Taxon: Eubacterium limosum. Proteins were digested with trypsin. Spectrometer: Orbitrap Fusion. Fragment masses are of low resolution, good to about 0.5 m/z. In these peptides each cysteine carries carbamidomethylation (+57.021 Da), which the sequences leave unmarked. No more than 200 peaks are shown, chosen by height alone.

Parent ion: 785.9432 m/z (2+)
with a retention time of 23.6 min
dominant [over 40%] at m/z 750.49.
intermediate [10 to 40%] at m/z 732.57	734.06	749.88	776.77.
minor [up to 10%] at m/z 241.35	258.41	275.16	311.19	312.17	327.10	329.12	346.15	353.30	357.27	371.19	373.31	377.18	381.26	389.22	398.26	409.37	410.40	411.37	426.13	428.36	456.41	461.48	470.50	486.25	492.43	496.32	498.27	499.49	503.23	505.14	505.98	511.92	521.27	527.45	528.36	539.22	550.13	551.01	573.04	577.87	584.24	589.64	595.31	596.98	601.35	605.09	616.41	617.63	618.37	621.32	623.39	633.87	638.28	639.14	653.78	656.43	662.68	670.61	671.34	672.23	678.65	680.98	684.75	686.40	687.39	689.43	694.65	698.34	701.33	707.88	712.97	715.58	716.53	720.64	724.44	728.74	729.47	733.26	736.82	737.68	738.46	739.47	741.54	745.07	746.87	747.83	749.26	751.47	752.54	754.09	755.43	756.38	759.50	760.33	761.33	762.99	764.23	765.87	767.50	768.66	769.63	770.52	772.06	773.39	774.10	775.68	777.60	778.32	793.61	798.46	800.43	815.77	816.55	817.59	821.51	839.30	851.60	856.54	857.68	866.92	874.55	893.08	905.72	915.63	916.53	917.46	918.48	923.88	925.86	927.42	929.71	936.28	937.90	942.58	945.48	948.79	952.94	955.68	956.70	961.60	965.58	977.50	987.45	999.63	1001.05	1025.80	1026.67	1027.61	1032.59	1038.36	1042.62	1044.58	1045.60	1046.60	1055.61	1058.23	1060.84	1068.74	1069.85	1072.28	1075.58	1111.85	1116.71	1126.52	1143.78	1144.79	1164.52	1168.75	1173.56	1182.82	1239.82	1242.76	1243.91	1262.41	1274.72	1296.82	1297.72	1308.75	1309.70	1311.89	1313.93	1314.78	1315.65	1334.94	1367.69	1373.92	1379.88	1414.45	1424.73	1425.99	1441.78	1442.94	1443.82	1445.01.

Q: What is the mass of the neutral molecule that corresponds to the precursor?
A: Using (m/z − 1.00728) × 2, the mass is 1569.872 Da.

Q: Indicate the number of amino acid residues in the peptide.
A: 15 residues.

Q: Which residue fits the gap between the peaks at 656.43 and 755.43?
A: The distance between the peaks is 99.00, which fits the residue mass of valine (V), 99.07.

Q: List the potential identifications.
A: KEAVVEVTVLNNAGK 99%

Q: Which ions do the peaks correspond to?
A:
503.23 → y5
527.45 → b5
528.36 → b5 13C
616.41 → y6
656.43 → b6
715.58 → y7
716.53 → y7 13C
755.43 → b7
756.38 → b7 13C
776.77 → parent-H2O^2+
816.55 → y8
817.59 → y8 13C
856.54 → b8
857.68 → b8 13C
915.63 → y9
916.53 → y9 13C
955.68 → b9
956.70 → b9 13C
1044.58 → y10
1045.60 → y10 13C
1068.74 → b10
1069.85 → b10 13C
1143.78 → y11
1144.79 → y11 13C
1242.76 → y12
1243.91 → y12 13C
1313.93 → y13
1314.78 → y13 13C
1442.94 → y14
1443.82 → y14 13C